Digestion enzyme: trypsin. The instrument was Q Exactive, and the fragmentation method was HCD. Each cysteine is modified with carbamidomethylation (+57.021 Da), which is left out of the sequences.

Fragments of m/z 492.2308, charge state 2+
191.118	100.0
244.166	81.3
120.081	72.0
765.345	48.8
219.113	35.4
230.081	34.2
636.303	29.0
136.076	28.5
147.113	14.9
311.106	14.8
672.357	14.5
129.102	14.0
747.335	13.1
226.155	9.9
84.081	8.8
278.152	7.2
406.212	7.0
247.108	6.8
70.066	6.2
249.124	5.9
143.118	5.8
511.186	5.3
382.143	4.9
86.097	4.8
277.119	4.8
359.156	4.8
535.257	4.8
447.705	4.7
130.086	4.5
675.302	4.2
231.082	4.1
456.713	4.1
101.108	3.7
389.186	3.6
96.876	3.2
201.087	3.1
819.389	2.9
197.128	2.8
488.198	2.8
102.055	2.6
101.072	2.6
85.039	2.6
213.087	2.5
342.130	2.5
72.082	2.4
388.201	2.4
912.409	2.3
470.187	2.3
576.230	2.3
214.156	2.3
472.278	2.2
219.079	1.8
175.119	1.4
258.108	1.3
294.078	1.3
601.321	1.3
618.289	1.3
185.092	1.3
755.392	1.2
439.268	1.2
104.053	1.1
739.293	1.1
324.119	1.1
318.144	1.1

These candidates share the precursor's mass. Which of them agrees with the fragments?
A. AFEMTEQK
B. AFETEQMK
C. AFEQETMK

Which one? B, AFETEQMK. b and y ions matched in the spectrum: 6 for A, 9 for B and 7 for C.

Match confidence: 0.99
Annotation: 147.113: y1 | 278.152: y2 | 406.212: y3 | 535.257: y4 | 636.303: y5 | 765.345: y6 | 912.409: y7 | 456.713: y7 2+ | 219.113: b2 | 129.102: y1-H2O | 130.086: y1-NH3 | 388.201: y3-H2O | 389.186: y3-NH3 | 618.289: y5-H2O | 747.335: y6-H2O | 447.705: y7-H2O 2+ | 191.118: a2 | 249.124: int(FE-CO) | 258.108: int(EQ) | 277.119: int(FE) | 359.156: int(TEQ) | 488.198: int(ETEQ) | 84.081: immonium K-NH3 | 101.072: immonium Q | 101.108: immonium K | 102.055: immonium E | 104.053: immonium M | 120.081: immonium F
Further peaks fit a co-eluting peptide: YM(+15.99)AEIDPK, 2+, precursor 491.73. Ions: 244.166: y2 | 311.106: b2 | 382.143: b3 | 472.278: y4 | 511.186: b4 | 601.321: y5 | 672.357: y6 | 739.293: b6 | 819.389: y7